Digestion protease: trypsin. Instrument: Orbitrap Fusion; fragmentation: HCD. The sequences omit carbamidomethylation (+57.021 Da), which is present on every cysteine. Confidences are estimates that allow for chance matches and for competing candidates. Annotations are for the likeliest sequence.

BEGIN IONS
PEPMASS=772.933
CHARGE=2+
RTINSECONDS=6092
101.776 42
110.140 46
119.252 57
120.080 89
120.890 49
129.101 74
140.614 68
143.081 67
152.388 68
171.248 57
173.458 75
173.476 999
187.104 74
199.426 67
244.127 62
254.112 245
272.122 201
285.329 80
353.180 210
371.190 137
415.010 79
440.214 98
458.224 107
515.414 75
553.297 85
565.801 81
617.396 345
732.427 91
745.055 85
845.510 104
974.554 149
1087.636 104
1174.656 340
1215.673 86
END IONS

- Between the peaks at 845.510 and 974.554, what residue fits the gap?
  A difference of 129.044 is observed; it matches glutamate (E), residue mass 129.043.

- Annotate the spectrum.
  {"y5": 617.396, "y6 +D": 732.427, "y7 +L": 845.510, "y8 +E": 974.554, "y9 +L": 1087.636, "y10 +S": 1174.656, "b3 +[Acetyl]-AGT": 272.122, "b4 +V": 371.190, "b5 +S": 458.224, "y1-H2O": 129.101, "b3-H2O": 254.112, "b4-H2O": 353.180, "b5-H2O": 440.214, "b6-H2O": 553.297, "a2": 143.081, "a3": 244.127, "immonium F": 120.080}

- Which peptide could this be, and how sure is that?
  [Acetyl]-AGTVSLELDPIFLK
Est. probability: 99%

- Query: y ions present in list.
  y5, y6, y7, y8, y9 and y10.

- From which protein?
  Integrator complex subunit 12 (H4Q32_005267, A0ABQ8N218), residues 2 to 15.

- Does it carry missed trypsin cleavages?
  Missed cleavages: none.